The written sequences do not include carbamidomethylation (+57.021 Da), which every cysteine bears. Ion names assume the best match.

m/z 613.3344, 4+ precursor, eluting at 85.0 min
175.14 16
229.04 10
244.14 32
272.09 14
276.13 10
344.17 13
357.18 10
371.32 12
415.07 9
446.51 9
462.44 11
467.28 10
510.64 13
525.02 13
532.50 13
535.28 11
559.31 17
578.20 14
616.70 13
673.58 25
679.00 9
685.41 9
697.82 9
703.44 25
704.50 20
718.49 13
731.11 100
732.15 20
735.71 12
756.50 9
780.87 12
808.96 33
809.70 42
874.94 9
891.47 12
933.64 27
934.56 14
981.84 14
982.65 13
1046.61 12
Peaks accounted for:
  175.14 y1
  276.13 b2
  446.51 b9++
  467.28 y8++
  559.31 y10++
  673.58 y12++
  685.41 b7-H2O
  703.44 b7
  718.49 y6
  731.11 y13++
  780.87 y14++
  808.96 y15++
  874.94 y16++
  891.47 b9
  933.64 y8
  934.56 y8 iso1
  1046.61 y9
ID: FKAVVSAMGVDLDAISKGELLMR
Match probability: 99%
Other candidates: n/a
Elemental formula: C108H184N28O32S2; Theoretical neutral mass: 2449.3073 Da; Mass error: +0.5 ppm; Explained intensity: 52%; Bond coverage: 11 of 22; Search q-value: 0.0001; Residues the ladder does not order: F1-K2, A3-A7, L12-D13, S16-K17, G18-M22

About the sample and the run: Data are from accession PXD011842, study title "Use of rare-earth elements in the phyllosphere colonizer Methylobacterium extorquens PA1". The sample under study is from Methylorubrum extorquens PA1. Experimental condition: strain: PA1; material: bacterial cells. Cleaved with trypsin. Instrument and fragmentation method: Orbitrap Fusion, HCD. Fragment m/z values are accurate only to about 0.5.